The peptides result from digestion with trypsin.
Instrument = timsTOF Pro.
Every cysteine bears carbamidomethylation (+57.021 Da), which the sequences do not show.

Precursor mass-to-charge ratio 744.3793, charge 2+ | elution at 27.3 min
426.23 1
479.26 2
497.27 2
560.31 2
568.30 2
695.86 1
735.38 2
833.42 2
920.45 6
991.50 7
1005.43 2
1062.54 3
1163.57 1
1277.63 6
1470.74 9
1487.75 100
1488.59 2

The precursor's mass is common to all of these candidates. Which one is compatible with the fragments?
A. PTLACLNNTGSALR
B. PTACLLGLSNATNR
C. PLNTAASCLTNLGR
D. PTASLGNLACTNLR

C, namely PLNTAASCLTNLGR. Per candidate, the matched b and y ions number 1 for A, 1 for B, 11 for C and 1 for D.

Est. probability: 0.99
Assigned peaks:
426.23: b4
479.26: b5-H2O
497.27: b5
560.31: y5
568.30: b6
695.86: y13(2+)
735.38: precursor-H2O(2+)
833.42: y7
920.45: y8
991.50: y9
1062.54: y10
1163.57: y11
1277.63: y12
1487.75: precursor